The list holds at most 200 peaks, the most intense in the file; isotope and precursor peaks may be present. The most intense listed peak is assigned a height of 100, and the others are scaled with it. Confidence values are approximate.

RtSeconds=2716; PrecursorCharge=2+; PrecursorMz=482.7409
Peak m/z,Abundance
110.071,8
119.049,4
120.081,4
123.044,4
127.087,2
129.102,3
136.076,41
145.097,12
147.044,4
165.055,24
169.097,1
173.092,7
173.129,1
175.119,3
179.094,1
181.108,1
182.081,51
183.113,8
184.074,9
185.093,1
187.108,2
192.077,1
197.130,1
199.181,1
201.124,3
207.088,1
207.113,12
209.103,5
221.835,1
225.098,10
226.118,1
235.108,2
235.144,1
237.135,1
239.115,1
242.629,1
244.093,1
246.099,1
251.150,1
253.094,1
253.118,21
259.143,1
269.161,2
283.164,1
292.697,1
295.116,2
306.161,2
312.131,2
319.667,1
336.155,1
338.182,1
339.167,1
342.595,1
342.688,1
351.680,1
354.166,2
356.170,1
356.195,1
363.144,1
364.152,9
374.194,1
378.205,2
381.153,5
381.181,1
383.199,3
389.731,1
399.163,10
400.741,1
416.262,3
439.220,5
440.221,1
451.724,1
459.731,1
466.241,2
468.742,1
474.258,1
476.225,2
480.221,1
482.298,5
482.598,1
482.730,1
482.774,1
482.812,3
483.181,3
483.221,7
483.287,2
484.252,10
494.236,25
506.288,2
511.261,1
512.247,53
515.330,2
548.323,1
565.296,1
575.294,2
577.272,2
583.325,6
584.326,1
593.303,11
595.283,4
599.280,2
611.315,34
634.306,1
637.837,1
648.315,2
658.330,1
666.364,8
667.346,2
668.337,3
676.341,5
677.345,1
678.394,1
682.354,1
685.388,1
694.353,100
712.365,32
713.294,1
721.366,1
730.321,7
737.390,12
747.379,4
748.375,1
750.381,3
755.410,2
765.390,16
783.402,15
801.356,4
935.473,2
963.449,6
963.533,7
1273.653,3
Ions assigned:
ion	m/z
y1 +Y	182.081
y2 +A	253.118
y3 +T	354.166
b2 +HS	225.098
b3 +S	312.131
b4 +S	399.163
b5 +I	512.247
b6 +V	611.315
b6++	306.161
b7 +T	712.365
b8 +A	783.402
y2-H2O	235.108
y3-H2O	336.155
b2-H2O	207.088
b4-H2O	381.153
b5-H2O	494.236
b6-H2O	593.303
b7-H2O	694.353
b8-H2O	765.390
b8-H2O++	383.199
a5	484.252
a6	583.325
a8	755.410
int. TA-CO	145.097
int. TA	173.092
int. SI-CO	173.129
int. SI-H2O	183.113
int. SI	201.124
H immonium	110.071
Y immonium	136.076
a6 iso1	584.326
Peptide call: HSSSIVTAY, 99%
PTMs: none; Theoretical neutral mass: 963.4662 Da; Protein match: Transformation/transcription domain-associated protein (TRRAP, Q9Y4A5); Protein's organism: Homo sapiens; Neutral mass: 963.467 Da; Stretches of unproven order: H1-S2

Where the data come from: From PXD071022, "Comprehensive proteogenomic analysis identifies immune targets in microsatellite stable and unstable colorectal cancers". Sample: Homo sapiens. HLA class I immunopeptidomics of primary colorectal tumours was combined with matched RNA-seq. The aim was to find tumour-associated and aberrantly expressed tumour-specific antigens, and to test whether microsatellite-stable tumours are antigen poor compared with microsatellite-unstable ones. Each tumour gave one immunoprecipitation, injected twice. The sample: material: primary tumor tissue (colon); clinical group: colorectal adenocarcinoma; extract: HLA class I peptides (W6/32 immunoprecipitation). The peptides were analyzed without enzymatic digestion. Instrument = Orbitrap Ascend.